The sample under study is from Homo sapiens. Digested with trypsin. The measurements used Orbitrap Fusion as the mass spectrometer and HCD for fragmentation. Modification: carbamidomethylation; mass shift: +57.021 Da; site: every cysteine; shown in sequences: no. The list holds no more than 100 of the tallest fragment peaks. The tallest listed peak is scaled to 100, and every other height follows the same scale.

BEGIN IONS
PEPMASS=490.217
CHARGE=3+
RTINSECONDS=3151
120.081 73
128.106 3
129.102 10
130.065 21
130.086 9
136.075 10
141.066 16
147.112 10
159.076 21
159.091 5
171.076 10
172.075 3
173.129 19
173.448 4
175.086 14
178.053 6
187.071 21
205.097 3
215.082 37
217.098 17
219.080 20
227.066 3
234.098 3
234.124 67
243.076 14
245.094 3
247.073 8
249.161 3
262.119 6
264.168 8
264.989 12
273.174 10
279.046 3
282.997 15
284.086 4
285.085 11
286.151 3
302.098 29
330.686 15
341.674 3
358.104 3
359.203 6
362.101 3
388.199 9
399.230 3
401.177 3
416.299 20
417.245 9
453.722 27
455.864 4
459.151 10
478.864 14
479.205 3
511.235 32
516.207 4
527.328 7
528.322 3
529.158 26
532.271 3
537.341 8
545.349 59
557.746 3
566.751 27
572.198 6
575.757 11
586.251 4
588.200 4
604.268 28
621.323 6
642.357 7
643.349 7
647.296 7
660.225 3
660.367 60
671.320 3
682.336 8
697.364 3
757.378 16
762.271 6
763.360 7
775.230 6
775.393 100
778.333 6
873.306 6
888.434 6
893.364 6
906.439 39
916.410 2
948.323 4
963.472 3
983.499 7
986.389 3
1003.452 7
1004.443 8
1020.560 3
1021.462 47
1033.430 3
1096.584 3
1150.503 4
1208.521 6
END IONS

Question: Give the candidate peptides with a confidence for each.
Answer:
1) NFGEDMDDERLK: near certain, 99%

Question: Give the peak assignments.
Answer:
| m/z | ion |
|---|---|
| 147.112 | y1 |
| 416.299 | y3 |
| 273.174 | y4++ |
| 660.367 | y5 |
| 330.686 | y5++ |
| 775.393 | y6 |
| 388.199 | y6++ |
| 906.439 | y7 |
| 453.722 | y7++ |
| 1021.462 | y8 |
| 511.235 | y8++ |
| 1150.503 | y9 |
| 575.757 | y9++ |
| 604.268 | y10++ |
| 262.119 | b2 |
| 129.102 | y1-H2O |
| 130.086 | y1-NH3 |
| 527.328 | y4-H2O |
| 528.322 | y4-NH3 |
| 264.168 | y4-H2O++ |
| 642.357 | y5-H2O |
| 643.349 | y5-NH3 |
| 757.378 | y6-H2O |
| 888.434 | y7-H2O |
| 1003.452 | y8-H2O |
| 1004.443 | y8-NH3 |
| 566.751 | y9-H2O++ |
| 245.094 | b2-NH3 |
| 234.124 | a2 |
| 159.076 | internal-GE-CO |
| 187.071 | internal-GE |
| 205.097 | internal-FG |
| 219.080 | internal-DM-CO |
| 247.073 | internal-DM |
| 284.086 | internal-GED-H2O |
| 286.151 | internal-ER |
| 302.098 | internal-GED |
| 362.101 | internal-DMD |
| 401.177 | internal-DER |
| 516.207 | internal-DDER |
| 120.081 | Imm-F |

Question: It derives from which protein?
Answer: Polyadenylate-binding protein 1 (PABPC1, P11940), residues 197 to 208 (shared; other genes: 1).

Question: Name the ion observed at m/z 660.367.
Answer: Peak at m/z 660.367, assigned y5: the last 5 residues (DERLK), charge 1+.

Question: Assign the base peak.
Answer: The signal at m/z 775.393 is annotated y6: the last 6 residues (DDERLK), charge 1+.

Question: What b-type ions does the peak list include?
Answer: b2.